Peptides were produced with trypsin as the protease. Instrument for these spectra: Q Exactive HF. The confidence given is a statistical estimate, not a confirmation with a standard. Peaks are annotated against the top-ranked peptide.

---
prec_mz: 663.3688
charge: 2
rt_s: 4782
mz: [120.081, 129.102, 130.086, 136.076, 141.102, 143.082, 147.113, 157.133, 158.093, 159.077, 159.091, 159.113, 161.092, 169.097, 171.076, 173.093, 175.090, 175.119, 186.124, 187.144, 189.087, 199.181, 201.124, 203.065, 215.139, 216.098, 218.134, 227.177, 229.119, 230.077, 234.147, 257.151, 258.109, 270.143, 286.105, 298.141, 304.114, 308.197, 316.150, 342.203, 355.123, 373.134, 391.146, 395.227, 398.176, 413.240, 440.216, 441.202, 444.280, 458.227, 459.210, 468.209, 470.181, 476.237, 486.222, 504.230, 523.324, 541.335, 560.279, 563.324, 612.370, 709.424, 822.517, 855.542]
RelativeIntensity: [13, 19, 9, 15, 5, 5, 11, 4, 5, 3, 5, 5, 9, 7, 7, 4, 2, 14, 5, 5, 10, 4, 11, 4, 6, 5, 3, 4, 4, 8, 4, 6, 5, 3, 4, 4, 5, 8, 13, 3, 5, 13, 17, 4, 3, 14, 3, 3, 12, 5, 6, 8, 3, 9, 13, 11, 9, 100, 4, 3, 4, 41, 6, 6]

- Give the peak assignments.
  y1 147.113 | y2 234.147 | y4 444.280 | y5 541.335 | y6 612.370 | y7 709.424 | y8 822.517 | b2 189.087 | b4 391.146 | b5 504.230 | y1-18 129.102 | y1-17 130.086 | y5-18 523.324 | b2-18 171.076 | b3-18 258.109 | b4-18 373.134 | b5-18 486.222 | a2 161.092 | a5 476.237 | int. PA-28 141.102 | int. PA 169.097 | int. LI-28 199.181 | int. LS 201.124 | int. SD 203.065 | int. LI 227.177 | int. DL 229.119 | int. TSD-18 286.105 | int. SDL-18 298.141 | int. TSD 304.114 | int. PPL 308.197 | int. SDL 316.150 | int. DLI 342.203 | int. PPLS 395.227

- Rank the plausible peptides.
  1. STSDLIPAPPLSK, 99%

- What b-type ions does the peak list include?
  b2, b4 and b5.

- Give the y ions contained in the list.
  y1, y2, y4, y5, y6, y7 and y8.